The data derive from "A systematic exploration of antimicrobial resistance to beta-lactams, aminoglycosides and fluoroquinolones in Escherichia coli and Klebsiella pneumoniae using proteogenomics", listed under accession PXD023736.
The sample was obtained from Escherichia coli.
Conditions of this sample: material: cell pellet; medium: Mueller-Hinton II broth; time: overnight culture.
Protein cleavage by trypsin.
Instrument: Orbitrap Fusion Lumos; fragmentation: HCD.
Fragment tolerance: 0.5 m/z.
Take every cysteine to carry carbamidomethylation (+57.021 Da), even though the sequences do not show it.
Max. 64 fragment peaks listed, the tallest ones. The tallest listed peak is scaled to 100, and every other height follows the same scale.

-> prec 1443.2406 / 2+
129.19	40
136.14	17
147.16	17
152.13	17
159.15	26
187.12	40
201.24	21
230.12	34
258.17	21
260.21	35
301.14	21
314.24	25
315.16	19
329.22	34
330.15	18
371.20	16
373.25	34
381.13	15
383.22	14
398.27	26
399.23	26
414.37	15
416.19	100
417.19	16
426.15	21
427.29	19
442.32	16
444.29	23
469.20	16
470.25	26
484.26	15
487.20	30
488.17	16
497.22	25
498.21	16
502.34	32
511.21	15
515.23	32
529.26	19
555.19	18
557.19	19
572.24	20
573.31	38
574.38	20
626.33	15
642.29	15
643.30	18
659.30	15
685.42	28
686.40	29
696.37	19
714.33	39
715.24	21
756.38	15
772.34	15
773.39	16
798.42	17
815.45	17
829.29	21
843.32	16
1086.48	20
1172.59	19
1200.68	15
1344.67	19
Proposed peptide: SVNDVKADEQILDIGDASAQELAEILK via the M+1 peak 75% / SVNDVKADEQ[+0.9840]ILDIGDASAQELAEILK 10% / other 15%
Protein match: Phosphoglycerate kinase (pgk, Q8XD03); Measured neutral mass: 2884.467 Da (M+1 peak)
Identified fragments, assuming the first: 129.19 is y(1)-H2O, 147.16 is y(1), 159.15 is a(2), 187.12 is b(2), 260.21 is y(2), 301.14 is b(3), 373.25 is y(3), 416.19 is b(4), 417.19 is b(4) M+1, 484.26 is y(4)-H2O, 487.20 is a(5), 497.22 is b(5)-H2O, 502.34 is y(4), 515.23 is b(5), 573.31 is y(5), 626.33 is b(6)-NH3, 643.30 is b(6), 686.40 is y(6), 696.37 is b(7)-H2O, 714.33 is b(7), 715.24 is b(7) M+1, 798.42 is y(7)-NH3, 815.45 is y(7), 829.29 is b(8), 1086.48 is b(10), 1172.59 is y(11), 1344.67 is y(13)